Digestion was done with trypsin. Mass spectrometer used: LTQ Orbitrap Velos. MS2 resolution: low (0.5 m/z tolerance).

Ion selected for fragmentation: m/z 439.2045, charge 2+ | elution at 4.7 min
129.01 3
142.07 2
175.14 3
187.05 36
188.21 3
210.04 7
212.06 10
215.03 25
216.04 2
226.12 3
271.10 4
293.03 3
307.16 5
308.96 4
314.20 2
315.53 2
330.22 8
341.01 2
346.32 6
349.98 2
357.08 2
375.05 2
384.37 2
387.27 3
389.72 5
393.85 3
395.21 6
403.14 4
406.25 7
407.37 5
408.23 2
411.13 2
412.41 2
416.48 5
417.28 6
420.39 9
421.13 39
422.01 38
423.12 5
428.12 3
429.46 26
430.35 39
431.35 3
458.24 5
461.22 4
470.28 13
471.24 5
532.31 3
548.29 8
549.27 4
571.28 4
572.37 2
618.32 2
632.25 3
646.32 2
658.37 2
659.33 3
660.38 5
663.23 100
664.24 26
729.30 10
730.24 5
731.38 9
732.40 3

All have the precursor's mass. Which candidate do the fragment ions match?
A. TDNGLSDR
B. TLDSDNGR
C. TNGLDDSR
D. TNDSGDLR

Chosen: B (TLDSDNGR). Series b and y, matched ions: 1 for A, 10 for B, 2 for C and 3 for D.

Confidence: near certain
Fragment assignments: 175.14 = y1; 346.32 = y3; 461.22 = y4; 548.29 = y5; 663.23 = y6; 330.22 = b3; 417.28 = b4; 532.31 = b5; 187.05 = a2; 215.03 = b2 or y2-17; 430.35 = parent-18(2+); 549.27 = y5 isotope; 664.24 = y6 isotope